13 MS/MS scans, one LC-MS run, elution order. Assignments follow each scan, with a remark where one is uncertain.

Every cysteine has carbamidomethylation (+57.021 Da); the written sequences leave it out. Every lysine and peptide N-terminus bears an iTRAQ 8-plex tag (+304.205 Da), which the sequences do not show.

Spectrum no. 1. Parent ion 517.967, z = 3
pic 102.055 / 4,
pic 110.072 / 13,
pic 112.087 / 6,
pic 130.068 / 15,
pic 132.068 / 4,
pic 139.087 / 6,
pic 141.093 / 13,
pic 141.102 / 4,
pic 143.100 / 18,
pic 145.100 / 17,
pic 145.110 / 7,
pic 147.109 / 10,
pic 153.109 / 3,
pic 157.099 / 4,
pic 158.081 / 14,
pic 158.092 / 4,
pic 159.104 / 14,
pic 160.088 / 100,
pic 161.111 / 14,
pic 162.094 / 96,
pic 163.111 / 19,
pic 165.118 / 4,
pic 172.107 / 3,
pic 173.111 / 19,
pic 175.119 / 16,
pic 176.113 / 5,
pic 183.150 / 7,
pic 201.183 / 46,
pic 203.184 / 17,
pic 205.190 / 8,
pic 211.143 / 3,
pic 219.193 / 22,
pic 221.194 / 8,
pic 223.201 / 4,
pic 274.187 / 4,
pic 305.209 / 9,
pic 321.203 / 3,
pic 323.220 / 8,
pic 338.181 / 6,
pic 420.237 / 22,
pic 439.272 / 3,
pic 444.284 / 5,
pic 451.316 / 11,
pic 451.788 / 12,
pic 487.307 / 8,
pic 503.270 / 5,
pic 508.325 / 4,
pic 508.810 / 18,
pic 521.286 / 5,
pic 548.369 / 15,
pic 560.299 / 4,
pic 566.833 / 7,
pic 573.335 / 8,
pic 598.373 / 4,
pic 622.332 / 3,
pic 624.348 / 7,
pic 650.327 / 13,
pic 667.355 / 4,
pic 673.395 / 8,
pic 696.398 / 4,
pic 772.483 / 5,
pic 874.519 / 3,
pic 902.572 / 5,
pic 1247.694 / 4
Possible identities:
#1 DTEPTRPK, 0.90
Theoretical neutral mass: 1550.8878 Da | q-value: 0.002 | Protein: Collagen alpha-1(XII) chain (COL12A1, Q99715) | Order not shown by the fragments: P4-R6
Fragment ions: 451.316 is y1, 548.369 is y2, 902.572 is y5, 451.788 is y5^2+, 566.833 is y7^2+, 420.237 is b1, 521.286 is b2, 650.327 is b3, 503.270 is b2-H2O, 622.332 is a3, 102.055 is immonium E, 112.087 is immonium R-NH3, 305.209 is intact tag

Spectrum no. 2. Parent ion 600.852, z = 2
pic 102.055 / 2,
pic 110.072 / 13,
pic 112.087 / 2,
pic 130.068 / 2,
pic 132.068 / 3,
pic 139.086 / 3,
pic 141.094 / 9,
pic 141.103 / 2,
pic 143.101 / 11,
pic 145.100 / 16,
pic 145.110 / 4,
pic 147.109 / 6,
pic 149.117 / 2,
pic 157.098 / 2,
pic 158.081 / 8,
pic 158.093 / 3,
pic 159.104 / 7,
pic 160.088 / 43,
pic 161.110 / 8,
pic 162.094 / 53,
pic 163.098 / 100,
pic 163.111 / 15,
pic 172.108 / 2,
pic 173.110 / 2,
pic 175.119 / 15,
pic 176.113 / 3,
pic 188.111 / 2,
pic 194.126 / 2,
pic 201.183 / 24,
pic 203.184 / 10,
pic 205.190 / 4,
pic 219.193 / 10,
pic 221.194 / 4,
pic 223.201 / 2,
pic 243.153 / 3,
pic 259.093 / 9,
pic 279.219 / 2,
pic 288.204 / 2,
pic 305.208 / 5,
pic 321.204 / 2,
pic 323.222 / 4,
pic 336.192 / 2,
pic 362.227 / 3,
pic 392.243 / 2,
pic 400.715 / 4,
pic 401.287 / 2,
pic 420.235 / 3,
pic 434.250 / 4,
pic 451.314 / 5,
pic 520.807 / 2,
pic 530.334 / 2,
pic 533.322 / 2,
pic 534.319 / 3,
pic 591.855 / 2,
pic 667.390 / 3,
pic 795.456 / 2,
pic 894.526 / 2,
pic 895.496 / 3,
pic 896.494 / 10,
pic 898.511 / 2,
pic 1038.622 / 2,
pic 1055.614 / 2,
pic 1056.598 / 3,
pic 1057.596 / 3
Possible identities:
#1 TQHEILR, 0.90
Theoretical neutral mass: 1199.6929 Da | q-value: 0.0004 | Protein: Protein ERGIC-53 (LMAN1, P49257) | Order not shown by the fragments: none
Fragment ions: 175.119 is y1, 288.204 is y2, 401.287 is y3, 530.334 is y4, 667.390 is y5, 795.456 is y6, 534.319 is b2, 400.715 is b4^2+, 158.093 is y1-NH3, 895.496 is b5-H2O, 591.855 is precursor-H2O^2+, 102.055 is immonium E, 110.072 is immonium H, 112.087 is immonium R-NH3

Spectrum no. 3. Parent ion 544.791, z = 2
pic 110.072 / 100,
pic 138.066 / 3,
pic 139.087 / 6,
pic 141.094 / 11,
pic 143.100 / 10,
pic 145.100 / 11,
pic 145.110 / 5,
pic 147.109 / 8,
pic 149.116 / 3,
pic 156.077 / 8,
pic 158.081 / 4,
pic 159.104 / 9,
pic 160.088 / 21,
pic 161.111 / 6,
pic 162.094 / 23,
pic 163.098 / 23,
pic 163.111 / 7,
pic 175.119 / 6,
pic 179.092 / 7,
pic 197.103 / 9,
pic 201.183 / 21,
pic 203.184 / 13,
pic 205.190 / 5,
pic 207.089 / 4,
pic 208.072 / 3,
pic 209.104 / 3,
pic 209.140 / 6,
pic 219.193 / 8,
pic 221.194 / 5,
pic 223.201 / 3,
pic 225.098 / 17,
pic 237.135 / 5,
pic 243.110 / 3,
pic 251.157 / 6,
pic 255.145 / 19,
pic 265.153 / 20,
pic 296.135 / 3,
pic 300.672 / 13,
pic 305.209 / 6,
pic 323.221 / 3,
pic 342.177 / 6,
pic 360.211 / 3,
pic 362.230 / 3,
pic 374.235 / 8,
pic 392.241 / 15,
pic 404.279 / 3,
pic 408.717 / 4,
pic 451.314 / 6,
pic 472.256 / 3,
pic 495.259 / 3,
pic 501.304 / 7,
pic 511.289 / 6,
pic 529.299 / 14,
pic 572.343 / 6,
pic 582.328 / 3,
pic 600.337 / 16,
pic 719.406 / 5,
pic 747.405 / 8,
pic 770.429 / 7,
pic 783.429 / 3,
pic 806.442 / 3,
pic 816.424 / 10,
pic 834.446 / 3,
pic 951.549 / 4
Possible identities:
#1 SHAFSHV, 0.95
Theoretical neutral mass: 1087.5717 Da | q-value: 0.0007 | Protein: PDZ and LIM domain protein 7 (PDLIM7, Q9NR12) | Order not shown by the fragments: H6-V7
Fragment ions: 255.145 is y2, 342.177 is y3, 392.241 is b1, 529.299 is b2, 600.337 is b3, 747.405 is b4, 834.446 is b5, 237.135 is y2-H2O, 511.289 is b2-H2O, 582.328 is b3-H2O, 816.424 is b5-H2O, 408.717 is b5-H2O^2+, 501.304 is a2, 572.343 is a3, 719.406 is a4, 806.442 is a5, 110.072 is immonium H, 305.209 is intact tag

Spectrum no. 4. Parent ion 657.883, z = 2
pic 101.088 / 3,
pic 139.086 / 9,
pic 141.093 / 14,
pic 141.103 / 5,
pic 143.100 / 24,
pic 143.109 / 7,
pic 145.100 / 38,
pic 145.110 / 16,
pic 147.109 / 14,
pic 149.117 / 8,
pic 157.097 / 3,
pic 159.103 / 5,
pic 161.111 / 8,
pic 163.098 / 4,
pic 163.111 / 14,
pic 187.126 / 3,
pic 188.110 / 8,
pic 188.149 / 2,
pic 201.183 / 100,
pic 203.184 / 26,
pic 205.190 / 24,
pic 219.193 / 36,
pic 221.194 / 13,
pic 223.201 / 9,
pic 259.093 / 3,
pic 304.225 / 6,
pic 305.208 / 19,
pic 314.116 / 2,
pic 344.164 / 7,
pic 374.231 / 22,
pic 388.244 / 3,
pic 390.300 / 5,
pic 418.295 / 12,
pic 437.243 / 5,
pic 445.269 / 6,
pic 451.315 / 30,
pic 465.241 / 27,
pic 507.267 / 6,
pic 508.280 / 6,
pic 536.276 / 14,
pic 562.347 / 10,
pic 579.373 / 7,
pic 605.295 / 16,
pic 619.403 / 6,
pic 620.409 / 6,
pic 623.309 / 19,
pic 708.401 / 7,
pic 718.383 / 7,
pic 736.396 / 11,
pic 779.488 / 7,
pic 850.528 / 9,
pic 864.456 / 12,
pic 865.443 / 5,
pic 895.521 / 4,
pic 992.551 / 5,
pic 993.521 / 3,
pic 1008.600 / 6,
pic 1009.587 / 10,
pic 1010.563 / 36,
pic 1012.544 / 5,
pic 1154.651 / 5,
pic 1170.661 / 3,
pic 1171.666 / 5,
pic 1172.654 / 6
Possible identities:
#1 TGCIGAK, 0.70
#2 other, 0.30
Fragment ions: 451.315 is y1, 579.373 is y3, 623.309 is b3, 736.396 is b4, 864.456 is b6, 562.347 is y3-NH3, 445.269 is b2-H2O, 605.295 is b3-H2O, 718.383 is b4-H2O, 708.401 is a4

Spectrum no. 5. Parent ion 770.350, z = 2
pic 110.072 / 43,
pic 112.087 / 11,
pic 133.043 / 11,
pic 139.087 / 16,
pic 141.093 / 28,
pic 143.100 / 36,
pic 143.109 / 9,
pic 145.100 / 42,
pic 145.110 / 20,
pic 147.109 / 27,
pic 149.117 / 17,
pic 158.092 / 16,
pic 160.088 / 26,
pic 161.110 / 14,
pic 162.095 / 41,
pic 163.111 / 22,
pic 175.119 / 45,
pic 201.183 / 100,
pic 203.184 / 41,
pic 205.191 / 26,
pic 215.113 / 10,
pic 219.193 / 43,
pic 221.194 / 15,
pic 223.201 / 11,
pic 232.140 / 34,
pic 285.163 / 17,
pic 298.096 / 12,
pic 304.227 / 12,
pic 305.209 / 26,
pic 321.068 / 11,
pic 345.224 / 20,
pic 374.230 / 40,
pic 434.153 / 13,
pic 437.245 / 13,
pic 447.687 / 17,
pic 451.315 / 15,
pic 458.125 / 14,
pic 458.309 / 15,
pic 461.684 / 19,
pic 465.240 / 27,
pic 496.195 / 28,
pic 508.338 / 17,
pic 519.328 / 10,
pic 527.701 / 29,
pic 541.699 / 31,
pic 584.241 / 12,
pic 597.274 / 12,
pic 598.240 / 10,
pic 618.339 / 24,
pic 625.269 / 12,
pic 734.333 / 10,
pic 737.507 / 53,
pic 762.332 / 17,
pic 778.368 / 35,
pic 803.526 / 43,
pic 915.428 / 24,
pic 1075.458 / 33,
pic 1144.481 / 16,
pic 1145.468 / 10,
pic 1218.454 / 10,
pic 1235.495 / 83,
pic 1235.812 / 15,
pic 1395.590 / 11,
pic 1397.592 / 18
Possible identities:
#1 CCHCCLLGR, 0.99
Theoretical neutral mass: 1538.6881 Da | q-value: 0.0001 | Protein: Fibulin-1 (FBLN1, P23142) | Order not shown by the fragments: none
Fragment ions: 175.119 is y1, 232.140 is y2, 345.224 is y3, 458.309 is y4, 618.339 is y5, 778.368 is y6, 915.428 is y7, 1075.458 is y8, 465.240 is b1, 625.269 is b2, 762.332 is b3, 461.684 is b4^2+, 541.699 is b5^2+, 598.240 is b6^2+, 158.092 is y1-NH3, 215.113 is y2-NH3, 437.245 is a1, 597.274 is a2, 734.333 is a3, 434.153 is internal-CCL, 458.125 is internal-CHC, 110.072 is immonium H, 112.087 is immonium R-NH3, 133.043 is immonium C(cam)

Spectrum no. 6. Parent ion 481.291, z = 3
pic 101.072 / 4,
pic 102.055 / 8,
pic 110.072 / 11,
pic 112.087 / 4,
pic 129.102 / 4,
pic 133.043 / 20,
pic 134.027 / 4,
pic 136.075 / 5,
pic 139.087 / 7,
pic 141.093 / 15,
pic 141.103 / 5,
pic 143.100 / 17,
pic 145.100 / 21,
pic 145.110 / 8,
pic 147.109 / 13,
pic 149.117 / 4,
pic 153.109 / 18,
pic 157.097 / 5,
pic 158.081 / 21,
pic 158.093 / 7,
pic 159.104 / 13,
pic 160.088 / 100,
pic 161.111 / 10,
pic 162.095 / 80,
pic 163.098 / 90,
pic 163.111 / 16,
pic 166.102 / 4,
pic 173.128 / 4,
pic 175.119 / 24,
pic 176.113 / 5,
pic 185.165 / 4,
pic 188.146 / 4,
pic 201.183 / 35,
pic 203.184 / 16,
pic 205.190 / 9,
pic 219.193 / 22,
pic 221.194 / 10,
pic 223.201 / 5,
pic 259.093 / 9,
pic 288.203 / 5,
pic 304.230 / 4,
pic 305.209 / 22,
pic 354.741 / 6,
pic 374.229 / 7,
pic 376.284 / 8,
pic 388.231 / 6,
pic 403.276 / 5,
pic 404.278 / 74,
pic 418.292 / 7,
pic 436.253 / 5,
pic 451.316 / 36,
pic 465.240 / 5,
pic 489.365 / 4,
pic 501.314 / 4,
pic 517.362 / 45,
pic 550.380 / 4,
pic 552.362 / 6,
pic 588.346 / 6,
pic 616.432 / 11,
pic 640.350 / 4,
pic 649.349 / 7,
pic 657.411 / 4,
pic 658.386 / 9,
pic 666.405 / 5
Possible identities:
#1 VIVCNTK, 0.98
Theoretical neutral mass: 1440.8584 Da | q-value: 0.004 | Protein: Galectin-3 (LGALS3, P17931) | Order not shown by the fragments: none
Fragment ions: 451.316 is y1, 552.362 is y2, 666.405 is y3, 404.278 is b1, 517.362 is b2, 616.432 is b3, 376.284 is a1, 489.365 is a2, 133.043 is immonium C(cam), 305.209 is intact tag

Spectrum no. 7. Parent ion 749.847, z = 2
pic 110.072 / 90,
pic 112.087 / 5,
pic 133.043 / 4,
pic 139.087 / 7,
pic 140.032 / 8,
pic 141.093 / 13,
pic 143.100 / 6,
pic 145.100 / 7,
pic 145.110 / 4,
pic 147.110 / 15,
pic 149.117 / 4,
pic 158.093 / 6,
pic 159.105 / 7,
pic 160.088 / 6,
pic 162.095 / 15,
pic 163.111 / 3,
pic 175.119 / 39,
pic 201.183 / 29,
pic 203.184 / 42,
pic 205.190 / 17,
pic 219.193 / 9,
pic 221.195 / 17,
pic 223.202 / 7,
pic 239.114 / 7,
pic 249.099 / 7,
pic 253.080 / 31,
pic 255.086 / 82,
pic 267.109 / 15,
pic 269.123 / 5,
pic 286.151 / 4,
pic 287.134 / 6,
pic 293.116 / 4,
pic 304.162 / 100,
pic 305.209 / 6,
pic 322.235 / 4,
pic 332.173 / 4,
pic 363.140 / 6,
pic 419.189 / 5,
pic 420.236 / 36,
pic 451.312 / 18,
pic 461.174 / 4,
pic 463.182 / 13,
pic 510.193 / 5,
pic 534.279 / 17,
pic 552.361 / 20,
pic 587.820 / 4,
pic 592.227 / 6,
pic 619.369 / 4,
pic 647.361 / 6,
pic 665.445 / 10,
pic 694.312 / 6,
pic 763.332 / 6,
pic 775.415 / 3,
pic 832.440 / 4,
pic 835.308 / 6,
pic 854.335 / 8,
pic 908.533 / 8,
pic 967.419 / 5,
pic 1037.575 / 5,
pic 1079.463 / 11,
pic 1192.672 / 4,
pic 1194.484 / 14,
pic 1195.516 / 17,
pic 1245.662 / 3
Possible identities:
#1 DNCCILDER, 0.99
Theoretical neutral mass: 1497.6859 Da | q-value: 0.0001 | Protein: Fibrinogen gamma chain (FGG, P02679) | Order not shown by the fragments: none
Fragment ions: 175.119 is y1, 304.162 is y2, 419.189 is y3, 1079.463 is y8, 420.236 is b1, 534.279 is b2, 694.312 is b3, 854.335 is b4, 967.419 is b5, 1195.516 is b7, 158.093 is y1-NH3, 286.151 is y2-H2O, 287.134 is y2-NH3, 112.087 is immonium R-NH3, 133.043 is immonium C(cam), 305.209 is intact tag

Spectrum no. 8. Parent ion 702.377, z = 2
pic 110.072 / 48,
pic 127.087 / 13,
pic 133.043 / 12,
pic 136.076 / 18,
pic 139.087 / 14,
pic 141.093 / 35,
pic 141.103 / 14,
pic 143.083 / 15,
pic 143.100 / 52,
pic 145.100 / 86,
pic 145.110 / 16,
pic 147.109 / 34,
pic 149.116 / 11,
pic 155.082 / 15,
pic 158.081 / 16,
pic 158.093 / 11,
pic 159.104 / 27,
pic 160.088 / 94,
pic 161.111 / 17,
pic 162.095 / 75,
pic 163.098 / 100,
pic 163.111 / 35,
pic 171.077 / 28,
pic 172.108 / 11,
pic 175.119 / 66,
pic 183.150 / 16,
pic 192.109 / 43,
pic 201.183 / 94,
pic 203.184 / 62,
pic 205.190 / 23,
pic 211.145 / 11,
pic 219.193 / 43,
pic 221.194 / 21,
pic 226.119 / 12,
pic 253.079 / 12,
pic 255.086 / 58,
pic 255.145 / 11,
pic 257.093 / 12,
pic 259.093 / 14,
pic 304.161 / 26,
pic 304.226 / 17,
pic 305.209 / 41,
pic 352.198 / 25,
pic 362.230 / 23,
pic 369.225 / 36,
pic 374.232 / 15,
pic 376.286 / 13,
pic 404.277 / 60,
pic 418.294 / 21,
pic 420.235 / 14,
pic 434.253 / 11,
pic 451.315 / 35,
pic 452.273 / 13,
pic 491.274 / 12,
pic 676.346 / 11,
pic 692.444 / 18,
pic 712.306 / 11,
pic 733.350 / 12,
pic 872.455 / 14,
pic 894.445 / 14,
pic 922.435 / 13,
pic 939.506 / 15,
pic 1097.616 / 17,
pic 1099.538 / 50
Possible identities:
#1 CSCPLLPPR, 0.90
Theoretical neutral mass: 1402.7368 Da | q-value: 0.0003 | Protein: EMILIN-1 (EMILIN1, Q9Y6C2) | Order not shown by the fragments: S2-C3, P4-L5
Fragment ions: 175.119 is y1, 369.225 is y3, 692.444 is y6, 939.506 is y8, 712.306 is b3, 922.435 is b5, 158.093 is y1-NH3, 255.145 is y2-NH3, 352.198 is y3-NH3, 894.445 is a5, 133.043 is immonium C(cam)

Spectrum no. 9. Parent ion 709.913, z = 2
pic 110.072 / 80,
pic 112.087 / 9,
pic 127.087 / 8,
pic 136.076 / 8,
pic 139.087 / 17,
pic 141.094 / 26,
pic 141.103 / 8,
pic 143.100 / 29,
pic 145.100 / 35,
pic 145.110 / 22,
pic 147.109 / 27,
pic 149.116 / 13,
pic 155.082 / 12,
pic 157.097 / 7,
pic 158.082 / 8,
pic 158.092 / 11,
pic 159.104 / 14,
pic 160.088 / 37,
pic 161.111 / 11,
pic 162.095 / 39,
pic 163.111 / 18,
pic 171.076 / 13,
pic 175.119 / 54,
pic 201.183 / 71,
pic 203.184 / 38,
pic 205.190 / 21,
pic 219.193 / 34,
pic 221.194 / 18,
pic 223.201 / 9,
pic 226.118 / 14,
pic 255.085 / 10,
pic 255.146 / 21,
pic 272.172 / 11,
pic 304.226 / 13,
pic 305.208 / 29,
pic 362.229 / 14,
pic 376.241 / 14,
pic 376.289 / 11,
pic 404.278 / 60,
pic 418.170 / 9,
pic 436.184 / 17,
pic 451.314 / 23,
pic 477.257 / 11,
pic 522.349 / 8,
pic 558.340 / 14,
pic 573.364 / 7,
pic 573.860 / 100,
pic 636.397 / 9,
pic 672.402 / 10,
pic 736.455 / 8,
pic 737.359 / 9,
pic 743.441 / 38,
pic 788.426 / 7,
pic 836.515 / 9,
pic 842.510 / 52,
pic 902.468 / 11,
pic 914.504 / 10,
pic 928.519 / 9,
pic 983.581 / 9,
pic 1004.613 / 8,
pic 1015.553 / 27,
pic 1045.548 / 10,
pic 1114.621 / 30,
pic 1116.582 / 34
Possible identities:
#1 VLNTEANVVR, 0.90
Theoretical neutral mass: 1417.8196 Da | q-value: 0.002 | Protein: Sulfhydryl oxidase 1 (QSOX1, O00391) | Order not shown by the fragments: T4-E5, A6-V9
Fragment ions: 175.119 is y1, 558.340 is y5, 788.426 is y7, 902.468 is y8, 1015.553 is y9, 404.278 is b1, 158.092 is y1-NH3, 376.289 is a1, 112.087 is immonium R-NH3

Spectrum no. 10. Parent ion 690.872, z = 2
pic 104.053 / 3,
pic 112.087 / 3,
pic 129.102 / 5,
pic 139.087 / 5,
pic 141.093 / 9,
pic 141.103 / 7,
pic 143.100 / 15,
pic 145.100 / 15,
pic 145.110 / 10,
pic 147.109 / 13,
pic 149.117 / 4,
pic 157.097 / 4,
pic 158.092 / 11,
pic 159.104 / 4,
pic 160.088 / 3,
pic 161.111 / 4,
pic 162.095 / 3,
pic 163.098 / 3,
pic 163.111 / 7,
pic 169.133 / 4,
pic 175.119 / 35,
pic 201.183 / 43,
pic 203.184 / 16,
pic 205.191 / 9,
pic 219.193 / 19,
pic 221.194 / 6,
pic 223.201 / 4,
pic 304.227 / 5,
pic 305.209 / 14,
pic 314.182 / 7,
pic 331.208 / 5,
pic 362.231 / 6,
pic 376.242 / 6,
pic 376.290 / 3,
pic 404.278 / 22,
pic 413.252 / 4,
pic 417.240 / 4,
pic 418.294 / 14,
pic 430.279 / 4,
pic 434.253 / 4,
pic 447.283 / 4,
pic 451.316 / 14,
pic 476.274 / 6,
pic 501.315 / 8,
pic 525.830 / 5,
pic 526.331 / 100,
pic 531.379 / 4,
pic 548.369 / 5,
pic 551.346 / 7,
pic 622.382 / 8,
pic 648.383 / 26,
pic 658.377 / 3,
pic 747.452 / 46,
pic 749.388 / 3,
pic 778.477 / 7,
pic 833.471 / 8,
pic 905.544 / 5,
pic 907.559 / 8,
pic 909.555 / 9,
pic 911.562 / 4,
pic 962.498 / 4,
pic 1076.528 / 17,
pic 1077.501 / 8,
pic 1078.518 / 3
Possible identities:
#1 GNLCVNLMR, 0.90
Theoretical neutral mass: 1379.7320 Da | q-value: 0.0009 | Protein: Complement C1q subcomponent subunit B (C1QB, P02746) | Order not shown by the fragments: L3-C4, V5-N6, L7-M8
Fragment ions: 175.119 is y1, 362.231 is b1, 476.274 is b2, 749.388 is b4, 962.498 is b6, 158.092 is y1-NH3, 104.053 is immonium M, 112.087 is immonium R-NH3, 305.209 is intact tag

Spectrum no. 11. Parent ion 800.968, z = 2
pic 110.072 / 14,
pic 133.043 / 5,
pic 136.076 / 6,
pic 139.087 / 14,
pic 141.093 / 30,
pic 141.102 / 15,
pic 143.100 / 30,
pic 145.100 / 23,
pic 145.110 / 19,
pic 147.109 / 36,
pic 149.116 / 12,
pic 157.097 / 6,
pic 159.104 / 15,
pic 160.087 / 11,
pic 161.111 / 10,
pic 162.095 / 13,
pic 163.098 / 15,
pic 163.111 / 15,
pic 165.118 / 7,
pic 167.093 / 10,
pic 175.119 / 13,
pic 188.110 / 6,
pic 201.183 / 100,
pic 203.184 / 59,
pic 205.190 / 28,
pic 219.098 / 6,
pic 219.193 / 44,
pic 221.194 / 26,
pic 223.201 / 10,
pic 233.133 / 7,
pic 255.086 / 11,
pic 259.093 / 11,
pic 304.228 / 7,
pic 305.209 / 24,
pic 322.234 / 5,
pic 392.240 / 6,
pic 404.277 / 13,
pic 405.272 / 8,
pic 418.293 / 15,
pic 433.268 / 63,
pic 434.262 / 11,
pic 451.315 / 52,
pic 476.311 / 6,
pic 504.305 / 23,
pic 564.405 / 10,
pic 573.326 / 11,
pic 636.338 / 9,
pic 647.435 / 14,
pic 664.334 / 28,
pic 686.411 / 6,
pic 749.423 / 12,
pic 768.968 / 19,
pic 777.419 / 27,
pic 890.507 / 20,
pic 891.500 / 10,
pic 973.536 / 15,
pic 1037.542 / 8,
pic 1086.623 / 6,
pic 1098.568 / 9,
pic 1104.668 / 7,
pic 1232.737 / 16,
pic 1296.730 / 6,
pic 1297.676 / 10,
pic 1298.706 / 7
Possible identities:
#1 QACILM[+15.9949]IK, 0.99
Theoretical neutral mass: 1599.9302 Da | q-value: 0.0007 | Protein: Myosin-11 (MYH11, P35749) | Order not shown by the fragments: none
Fragment ions: 451.315 is y1, 564.405 is y2, 433.268 is b1, 504.305 is b2, 664.334 is b3, 777.419 is b4, 890.507 is b5, 1037.542 is b6, 647.435 is y3-CH4SO, 1104.668 is y7-CH4SO, 973.536 is b6-CH4SO, 1086.623 is b7-CH4SO, 405.272 is a1, 476.311 is a2, 636.338 is a3, 749.423 is a4, 768.968 is precursor-CH4SO^2+, 133.043 is immonium C(cam), 305.209 is intact tag

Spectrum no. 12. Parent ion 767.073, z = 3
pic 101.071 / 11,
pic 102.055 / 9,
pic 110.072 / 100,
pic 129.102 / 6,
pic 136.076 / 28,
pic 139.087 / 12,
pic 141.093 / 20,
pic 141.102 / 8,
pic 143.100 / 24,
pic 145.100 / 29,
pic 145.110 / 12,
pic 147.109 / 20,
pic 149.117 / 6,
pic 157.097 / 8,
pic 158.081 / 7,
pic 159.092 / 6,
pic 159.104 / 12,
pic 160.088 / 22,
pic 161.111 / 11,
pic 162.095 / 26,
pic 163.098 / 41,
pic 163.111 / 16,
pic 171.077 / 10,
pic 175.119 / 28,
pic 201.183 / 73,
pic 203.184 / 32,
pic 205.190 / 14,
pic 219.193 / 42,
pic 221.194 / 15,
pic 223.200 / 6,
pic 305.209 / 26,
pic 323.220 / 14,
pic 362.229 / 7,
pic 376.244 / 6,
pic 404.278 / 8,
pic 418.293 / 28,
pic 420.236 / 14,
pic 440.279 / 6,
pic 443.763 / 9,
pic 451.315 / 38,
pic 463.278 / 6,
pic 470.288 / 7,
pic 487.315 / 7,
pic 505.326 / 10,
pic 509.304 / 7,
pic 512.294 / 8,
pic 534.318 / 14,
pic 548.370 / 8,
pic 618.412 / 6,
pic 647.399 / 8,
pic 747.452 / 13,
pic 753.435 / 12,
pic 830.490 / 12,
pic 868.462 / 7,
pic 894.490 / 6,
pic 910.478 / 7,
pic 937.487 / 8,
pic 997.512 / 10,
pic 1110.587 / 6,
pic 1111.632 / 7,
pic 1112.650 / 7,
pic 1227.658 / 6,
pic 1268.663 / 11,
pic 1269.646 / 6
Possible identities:
#1 ISIEM[+15.9949]HGTLEDQLSHLR, 0.99
Theoretical neutral mass: 2298.1945 Da | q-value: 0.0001 | Protein: Alpha-actinin-1 (ACTN1, P12814) | Order not shown by the fragments: G7-T8, Q12-L13, S14-L16
Fragment ions: 175.119 is y1, 512.294 is y4, 753.435 is y6, 868.462 is y7, 997.512 is y8, 1110.587 is y9, 1268.663 is y11, 418.293 is b1, 505.326 is b2, 618.412 is b3, 747.452 is b4, 894.490 is b5, 487.315 is b2-H2O, 830.490 is b5-CH4SO, 101.071 is immonium Q, 102.055 is immonium E, 110.072 is immonium H

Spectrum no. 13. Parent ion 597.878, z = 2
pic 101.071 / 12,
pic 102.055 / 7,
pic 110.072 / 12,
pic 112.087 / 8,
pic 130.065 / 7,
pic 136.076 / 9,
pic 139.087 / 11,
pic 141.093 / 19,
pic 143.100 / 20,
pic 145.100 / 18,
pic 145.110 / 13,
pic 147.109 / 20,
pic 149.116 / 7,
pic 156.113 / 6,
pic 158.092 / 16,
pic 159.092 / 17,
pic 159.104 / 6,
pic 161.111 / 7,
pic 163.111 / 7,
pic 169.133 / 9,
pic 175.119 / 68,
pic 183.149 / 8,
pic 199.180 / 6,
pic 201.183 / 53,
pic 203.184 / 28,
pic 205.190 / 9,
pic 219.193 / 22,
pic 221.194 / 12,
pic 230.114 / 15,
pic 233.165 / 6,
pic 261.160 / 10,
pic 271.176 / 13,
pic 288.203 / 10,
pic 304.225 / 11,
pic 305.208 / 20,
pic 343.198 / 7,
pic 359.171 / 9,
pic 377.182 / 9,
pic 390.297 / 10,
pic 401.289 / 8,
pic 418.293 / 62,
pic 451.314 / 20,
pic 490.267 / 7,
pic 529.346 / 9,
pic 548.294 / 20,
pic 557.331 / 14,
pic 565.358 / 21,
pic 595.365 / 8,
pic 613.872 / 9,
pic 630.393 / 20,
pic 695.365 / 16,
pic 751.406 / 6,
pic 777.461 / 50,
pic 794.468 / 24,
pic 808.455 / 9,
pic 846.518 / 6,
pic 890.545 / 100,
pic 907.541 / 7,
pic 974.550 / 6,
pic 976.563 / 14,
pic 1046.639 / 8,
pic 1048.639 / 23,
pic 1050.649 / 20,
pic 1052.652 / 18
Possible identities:
#1 LFTQILR, 0.99
Theoretical neutral mass: 1193.7439 Da | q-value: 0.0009 | Protein: Ras-related protein R-Ras (RRAS, P10301) | Order not shown by the fragments: none
Fragment ions: 175.119 is y1, 288.203 is y2, 401.289 is y3, 529.346 is y4, 630.393 is y5, 777.461 is y6, 418.293 is b1, 565.358 is b2, 794.468 is b4, 907.541 is b5, 158.092 is y1-NH3, 271.176 is y2-NH3, 390.297 is a1, 343.198 is internal-TQI, 359.171 is internal-FTQ-H2O, 377.182 is internal-FTQ, 490.267 is internal-FTQI, 101.071 is immonium Q, 112.087 is immonium R-NH3

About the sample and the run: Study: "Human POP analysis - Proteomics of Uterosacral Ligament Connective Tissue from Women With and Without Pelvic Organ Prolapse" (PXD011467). The biological material was derived from Homo sapiens. Experimental condition: material: uterosacral ligament connective tissue. Proteins were cut into peptides with trypsin. Acquired on Q Exactive.